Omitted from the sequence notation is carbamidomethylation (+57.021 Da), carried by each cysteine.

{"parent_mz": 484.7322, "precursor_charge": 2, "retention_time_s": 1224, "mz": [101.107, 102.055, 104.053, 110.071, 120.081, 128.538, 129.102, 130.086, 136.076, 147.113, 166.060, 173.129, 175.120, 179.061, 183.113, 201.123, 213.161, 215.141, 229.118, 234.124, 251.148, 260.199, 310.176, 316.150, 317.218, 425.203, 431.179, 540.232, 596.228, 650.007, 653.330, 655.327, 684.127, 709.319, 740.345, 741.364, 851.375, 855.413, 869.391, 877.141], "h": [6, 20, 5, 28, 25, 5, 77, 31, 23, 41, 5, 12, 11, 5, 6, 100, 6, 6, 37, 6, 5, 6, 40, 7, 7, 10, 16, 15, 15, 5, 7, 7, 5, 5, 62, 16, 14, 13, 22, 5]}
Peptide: VESLDDYK
Posterior probability: 99%
Formula: C42H65N9O17; Monoisotopic mass: 967.4498 Da; Neutral mass: 967.450 Da
Peak identities:
  201.123 a2+
  129.102 y1-H2O+
  740.345 y6+
  147.113 y1+
  310.176 y2+
  229.118 b2+
  130.086 y1-NH3+
  136.076 imm. Y
  869.391 y7+
  102.055 imm. E
  431.179 internal-SLDD
  540.232 y4+
  851.375 y7-H2O+
  425.203 y3+
  316.150 b3+
  101.107 imm. K

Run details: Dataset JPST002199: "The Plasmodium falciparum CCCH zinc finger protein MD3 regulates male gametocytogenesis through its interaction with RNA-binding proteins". Enzyme: trypsin. The fragments were produced by HCD.